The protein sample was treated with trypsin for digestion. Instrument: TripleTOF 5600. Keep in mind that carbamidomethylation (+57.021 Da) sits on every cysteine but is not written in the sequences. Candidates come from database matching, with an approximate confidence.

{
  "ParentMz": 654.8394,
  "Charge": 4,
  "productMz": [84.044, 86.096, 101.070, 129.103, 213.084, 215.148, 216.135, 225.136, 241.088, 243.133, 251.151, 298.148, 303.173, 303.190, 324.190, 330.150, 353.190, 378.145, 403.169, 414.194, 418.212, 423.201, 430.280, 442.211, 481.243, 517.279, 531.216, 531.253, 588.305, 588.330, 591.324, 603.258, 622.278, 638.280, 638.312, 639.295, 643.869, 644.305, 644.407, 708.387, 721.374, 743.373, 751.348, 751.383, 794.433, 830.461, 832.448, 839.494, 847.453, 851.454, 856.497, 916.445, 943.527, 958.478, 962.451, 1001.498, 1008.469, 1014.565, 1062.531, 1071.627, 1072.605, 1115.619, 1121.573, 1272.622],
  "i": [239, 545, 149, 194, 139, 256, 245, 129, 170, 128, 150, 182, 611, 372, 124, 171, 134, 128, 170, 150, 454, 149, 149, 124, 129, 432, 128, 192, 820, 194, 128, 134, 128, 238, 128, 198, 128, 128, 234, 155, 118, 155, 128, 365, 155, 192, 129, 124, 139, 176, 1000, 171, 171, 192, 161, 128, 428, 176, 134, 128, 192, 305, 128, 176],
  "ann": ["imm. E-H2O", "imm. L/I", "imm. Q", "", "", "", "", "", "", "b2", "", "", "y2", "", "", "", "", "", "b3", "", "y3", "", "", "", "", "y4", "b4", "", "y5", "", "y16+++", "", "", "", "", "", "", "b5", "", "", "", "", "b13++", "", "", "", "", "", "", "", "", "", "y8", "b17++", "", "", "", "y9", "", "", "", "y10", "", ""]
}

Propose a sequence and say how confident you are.
LECQINSALTSFHTALELAVDQR [almost certain]

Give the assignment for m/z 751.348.
mz=751.348; ion=b13++; description=the first 13 residues (LECQINSALTSFH), charge 2+